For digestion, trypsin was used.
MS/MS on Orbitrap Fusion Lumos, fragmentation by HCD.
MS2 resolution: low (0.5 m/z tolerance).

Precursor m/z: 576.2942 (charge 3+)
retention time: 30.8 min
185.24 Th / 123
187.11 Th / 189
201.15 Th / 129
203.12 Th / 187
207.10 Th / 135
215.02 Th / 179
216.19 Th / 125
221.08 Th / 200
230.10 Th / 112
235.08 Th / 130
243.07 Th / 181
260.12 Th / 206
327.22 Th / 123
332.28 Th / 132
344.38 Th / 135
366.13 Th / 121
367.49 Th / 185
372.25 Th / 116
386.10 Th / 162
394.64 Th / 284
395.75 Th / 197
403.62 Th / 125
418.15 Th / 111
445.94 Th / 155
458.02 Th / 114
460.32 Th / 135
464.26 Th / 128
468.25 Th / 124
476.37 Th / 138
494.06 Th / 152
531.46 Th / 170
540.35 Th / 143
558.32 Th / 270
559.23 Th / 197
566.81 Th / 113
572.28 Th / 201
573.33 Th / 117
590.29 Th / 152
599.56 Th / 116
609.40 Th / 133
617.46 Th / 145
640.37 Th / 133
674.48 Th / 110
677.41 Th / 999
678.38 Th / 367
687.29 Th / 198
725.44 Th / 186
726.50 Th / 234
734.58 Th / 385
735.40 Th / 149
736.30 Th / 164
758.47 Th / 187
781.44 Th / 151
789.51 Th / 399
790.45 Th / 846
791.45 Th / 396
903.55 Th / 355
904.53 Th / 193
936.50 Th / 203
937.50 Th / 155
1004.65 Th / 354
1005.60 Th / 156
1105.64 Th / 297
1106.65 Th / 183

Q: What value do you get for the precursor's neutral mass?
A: From (m/z − 1.00728) × 3 we get 1725.861 Da.

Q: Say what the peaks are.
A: 332.28 [y3 +GKK]; 590.29 [y5 +EE]; 677.41 [y6 +S]; 790.45 [y7 +I]; 903.55 [y8 +L]; 1004.65 [y9 +T]; 1105.64 [y10 +T]; 617.46 [y11++ +Q]; 734.58 [y13++ +SF]; 260.12 [b2 +MQ]; 789.51 [y14-H2O++]; 243.07 [b2-NH3]; 678.38 [y6 isotope]; 791.45 [y7 isotope]; 904.53 [y8 isotope]; 1005.60 [y9 isotope]; 1106.65 [y10 isotope]

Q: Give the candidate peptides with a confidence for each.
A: MQSFQTTLISEEGKK
Est. probability: 99%

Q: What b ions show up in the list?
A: b2.

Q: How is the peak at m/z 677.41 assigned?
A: Assignment for m/z 677.41: y6, i.e. the last 6 residues (SEEGKK), charge 1+.